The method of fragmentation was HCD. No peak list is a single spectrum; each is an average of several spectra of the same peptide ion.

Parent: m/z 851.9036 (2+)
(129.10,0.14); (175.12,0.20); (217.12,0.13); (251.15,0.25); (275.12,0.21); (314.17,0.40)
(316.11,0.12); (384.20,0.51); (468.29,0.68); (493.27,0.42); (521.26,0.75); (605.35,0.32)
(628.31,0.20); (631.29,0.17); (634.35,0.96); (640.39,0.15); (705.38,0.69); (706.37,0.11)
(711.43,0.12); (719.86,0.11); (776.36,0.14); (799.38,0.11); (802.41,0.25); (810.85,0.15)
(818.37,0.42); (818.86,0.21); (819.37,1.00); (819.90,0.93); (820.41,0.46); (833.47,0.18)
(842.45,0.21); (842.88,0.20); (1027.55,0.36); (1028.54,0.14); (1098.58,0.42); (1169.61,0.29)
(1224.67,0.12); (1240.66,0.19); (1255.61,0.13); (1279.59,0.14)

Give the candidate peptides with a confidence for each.
AEDM[+15.9949]AAANAMASHLRK, confident

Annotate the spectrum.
[(819.90, "p-CH4SO++"), (820.41, "p-CH4SO++ isotope"), (1098.58, "y10"), (1027.55, "y9"), (1169.61, "y11"), (842.45, "y7"), (842.88, "p-H2O++"), (1240.66, "y12"), (640.39, "y5"), (129.10, "y1-H2O"), (316.11, "b3"), (711.43, "y6")]